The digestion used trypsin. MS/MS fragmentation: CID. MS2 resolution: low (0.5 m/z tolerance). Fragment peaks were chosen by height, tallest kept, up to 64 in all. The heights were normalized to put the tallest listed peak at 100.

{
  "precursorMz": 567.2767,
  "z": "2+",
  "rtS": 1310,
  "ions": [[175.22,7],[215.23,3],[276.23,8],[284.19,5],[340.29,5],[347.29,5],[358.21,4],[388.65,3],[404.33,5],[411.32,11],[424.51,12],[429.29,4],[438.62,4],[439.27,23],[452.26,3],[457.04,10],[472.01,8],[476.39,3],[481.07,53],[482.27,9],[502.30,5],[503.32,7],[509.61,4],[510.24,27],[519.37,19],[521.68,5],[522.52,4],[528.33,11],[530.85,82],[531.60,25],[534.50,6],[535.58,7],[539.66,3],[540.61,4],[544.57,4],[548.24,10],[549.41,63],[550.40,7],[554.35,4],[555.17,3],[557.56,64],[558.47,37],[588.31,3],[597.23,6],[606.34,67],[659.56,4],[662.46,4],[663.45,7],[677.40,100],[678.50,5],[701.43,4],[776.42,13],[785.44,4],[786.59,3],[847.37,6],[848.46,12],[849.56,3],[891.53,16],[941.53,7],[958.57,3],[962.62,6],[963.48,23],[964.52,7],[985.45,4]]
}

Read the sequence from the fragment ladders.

In neutral form, the 2+ precursor at m/z 567.2767 has a mass of 1132.539 Da.

Here is the y series, read from the C-terminus and starting from water plus a proton (19.018):
y1 175.22: +156.20 = R
y2 276.23: +101.01 = T
y3 404.33: +128.10 = K/Q
y4 519.37: +115.04 = D
y5 606.34: +86.97 = S
y6 677.40: +71.06 = A
y7 776.42: +99.02 = V
y8 891.53: +115.11 = D
Interval from the last y ion to the full peptide (MH+): 242.02 = a gap that fits E + L/I, or K/Q + N (order open)

b series, N-terminal residue first, counted from a proton (1.007):
b? 358.21: +357.20 = an unread stretch
b? 528.33: +170.12 = a gap that fits A + V, or G + L/I (order open)

These steps get as far as [242.02]DVASD(K/Q)TR, leaving the gaps open.

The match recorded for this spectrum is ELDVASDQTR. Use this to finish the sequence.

The gap of 242.02 is EL, calculated 242.127.
Whole peptide: calculated 1132.536 Da, measured 1132.539.

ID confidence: 99%
Peaks accounted for:
175.22	y1
215.23	a2
276.23	y2
340.29	b3-H2O
358.21	b3
404.33	y3
429.29	a4
439.27	b4-H2O
502.30	y4-NH3
510.24	b5-H2O
519.37	y4
528.33	b5
588.31	y5-H2O
606.34	y5
677.40	y6
678.50	y6 isotope
776.42	y7
891.53	y8
941.53	b9-H2O